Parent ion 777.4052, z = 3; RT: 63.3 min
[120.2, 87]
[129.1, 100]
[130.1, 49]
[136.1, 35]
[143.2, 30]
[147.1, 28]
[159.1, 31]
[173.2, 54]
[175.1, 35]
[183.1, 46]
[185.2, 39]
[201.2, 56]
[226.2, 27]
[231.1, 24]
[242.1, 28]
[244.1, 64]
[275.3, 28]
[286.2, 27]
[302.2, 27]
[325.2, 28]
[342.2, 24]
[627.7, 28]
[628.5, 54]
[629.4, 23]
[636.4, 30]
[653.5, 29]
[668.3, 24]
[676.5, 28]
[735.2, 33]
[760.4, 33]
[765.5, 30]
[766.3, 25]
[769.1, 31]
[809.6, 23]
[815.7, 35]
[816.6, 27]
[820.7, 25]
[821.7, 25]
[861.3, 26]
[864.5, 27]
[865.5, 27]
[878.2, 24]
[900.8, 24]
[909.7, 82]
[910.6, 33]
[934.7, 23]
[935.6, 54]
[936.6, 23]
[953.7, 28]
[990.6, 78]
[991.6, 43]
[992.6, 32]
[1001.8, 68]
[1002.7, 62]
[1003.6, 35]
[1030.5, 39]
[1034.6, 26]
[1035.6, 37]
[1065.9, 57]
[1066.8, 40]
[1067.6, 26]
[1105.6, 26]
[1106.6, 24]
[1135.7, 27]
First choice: VTAGPSPNLD(+57.02)WTVAVEFVDKK
Confidence: 70%
Precursor neutral mass: 2329.194 Da
Assigned peaks: 147.1: y1, 275.3: y2, 636.4: y5, 765.5: y6, 864.5: y7, 935.6: y8, 1034.6: y9, 1135.7: y10, 861.3: y14²⁺, 909.7: y15²⁺, 1001.8: y17²⁺, 668.3: y17³⁺, 1030.5: y18²⁺, 1065.9: y19²⁺, 201.2: b2, 129.1: y1-H2O, 183.1: b2-H2O, 173.2: a2, 244.1: a3, 120.2: immonium F, 159.1: immonium W, 936.6: y8 iso1

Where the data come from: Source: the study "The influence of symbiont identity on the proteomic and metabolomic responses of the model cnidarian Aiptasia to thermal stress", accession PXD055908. Taxon: Exaiptasia diaphana. Sample details: material: host tissue fraction (symbionts removed). Proteolytic enzyme: trypsin. Recorded with HCD fragmentation (instrument: Orbitrap Fusion Lumos). Expect fragment mass errors of up to 0.5 m/z.